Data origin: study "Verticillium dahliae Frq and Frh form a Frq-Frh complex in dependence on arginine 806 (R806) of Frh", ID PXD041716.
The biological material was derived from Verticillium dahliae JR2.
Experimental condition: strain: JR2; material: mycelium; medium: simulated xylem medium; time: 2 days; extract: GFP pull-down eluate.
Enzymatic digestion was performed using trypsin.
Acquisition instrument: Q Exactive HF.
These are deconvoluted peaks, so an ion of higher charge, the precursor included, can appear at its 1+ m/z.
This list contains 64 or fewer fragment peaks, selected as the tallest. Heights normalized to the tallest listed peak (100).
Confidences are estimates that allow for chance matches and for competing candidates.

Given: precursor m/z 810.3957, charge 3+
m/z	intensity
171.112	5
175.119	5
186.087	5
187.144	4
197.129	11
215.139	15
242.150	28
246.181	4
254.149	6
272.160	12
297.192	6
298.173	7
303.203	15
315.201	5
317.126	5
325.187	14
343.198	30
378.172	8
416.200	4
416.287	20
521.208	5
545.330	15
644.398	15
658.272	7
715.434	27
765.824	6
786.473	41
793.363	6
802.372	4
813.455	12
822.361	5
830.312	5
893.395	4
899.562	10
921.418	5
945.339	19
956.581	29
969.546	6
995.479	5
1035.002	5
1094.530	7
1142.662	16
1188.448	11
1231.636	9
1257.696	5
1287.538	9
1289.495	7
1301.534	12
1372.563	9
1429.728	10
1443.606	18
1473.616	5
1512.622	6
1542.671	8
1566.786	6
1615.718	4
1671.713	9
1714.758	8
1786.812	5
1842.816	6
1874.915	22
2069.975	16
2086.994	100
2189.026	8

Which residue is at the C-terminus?
K, that is, lysine.

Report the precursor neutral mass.
2428.165 Da, where the mass equals 3 times (m/z − 1.00728).

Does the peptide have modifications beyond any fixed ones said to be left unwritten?
None to report.

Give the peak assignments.
246.18 → y(2)
303.20 → y(3)
416.29 → y(4)
545.33 → y(5)
644.40 → y(6)
715.43 → y(7)
786.47 → y(8)
899.56 → y(9)
956.58 → y(10)
1142.66 → y(11)
1257.70 → y(12)
1429.73 → y(14)
1566.79 → y(15)
1874.92 → y(18)
995.48 → y(19)^2
2086.99 → y(20)
1094.53 → y(21)^2
242.15 → b(3)
343.20 → b(4)
1287.54 → b(13)
1473.62 → b(14)
765.82 → b(15)^2
822.36 → b(16)^2
1714.76 → b(17)
893.40 → b(18)^2
2069.98 → y(20)-NH3
1035.00 → y(20)-H2O^2
325.19 → b(4)-H2O
1512.62 → b(15)-H2O
315.20 → a(4)
171.11 → int. GL
187.14 → int. LT-CO
197.13 → int. LT-H2O
215.14 → int. LT
254.15 → int. GLT-H2O
272.16 → int. GLT
521.21 → int. PDGHN
658.27 → int. PDGHNH

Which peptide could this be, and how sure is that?
AGLTPDGHNHGDDWGLAAVELGVK
Match probability: 99%

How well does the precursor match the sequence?
Computed m/z 810.3997, giving -4.9 ppm error.

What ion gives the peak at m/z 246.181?
At m/z 246.181: y(2), corresponding to the last 2 residues (VK), charge 1+.